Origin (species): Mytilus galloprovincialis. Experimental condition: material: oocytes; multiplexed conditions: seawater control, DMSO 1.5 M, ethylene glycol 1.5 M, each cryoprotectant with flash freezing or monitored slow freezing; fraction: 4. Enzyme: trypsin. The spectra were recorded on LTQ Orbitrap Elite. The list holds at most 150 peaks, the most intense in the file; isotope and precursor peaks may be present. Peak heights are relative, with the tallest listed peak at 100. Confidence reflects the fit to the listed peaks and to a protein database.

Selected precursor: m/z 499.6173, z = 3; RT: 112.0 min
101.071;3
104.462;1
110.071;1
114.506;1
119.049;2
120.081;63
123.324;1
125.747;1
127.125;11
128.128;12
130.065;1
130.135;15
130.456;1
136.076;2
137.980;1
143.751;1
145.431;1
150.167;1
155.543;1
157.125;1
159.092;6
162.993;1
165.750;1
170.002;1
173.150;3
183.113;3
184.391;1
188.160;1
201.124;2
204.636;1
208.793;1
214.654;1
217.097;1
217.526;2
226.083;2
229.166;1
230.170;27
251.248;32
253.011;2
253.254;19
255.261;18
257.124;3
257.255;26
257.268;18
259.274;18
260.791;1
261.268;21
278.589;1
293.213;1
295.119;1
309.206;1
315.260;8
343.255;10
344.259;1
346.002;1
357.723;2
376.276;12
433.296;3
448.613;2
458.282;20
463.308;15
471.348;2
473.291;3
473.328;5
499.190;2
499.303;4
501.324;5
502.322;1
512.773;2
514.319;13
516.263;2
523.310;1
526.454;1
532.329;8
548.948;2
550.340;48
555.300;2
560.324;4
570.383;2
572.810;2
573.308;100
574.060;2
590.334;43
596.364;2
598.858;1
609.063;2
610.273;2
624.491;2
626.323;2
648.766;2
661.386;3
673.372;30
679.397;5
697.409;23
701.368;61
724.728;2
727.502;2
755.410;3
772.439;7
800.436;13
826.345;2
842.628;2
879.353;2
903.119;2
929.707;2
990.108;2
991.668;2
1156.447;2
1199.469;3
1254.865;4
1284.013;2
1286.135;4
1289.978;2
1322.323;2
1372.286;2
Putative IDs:
- [TMT6plex]-IDDQVFSSK[TMT6plex] | 99%
Modified residues: a TMT 6/10/11-plex tag on the N-terminus and a TMT 6/10/11-plex tag on K9
Chemical formula: C61[13C]8H111N13[15N]2O21
Precursor error: +0.8 ppm
Explained intensity: 57%
Marked peaks: y1 376.276, y2 463.308, y3 550.340, y4 697.409, b1 343.255, b2 458.282, b3 573.308, b4 701.368, b5 800.436, y3-H2O 532.329, y4-H2O 679.397, b3-H2O 555.300, a1 315.260, a4 673.372, a5 772.439, imm. Q 101.071, imm. F 120.081, tag ion 230.170, reporter ion 127.125, reporter ion 128.128, reporter ion 130.135, b1 isotope 344.259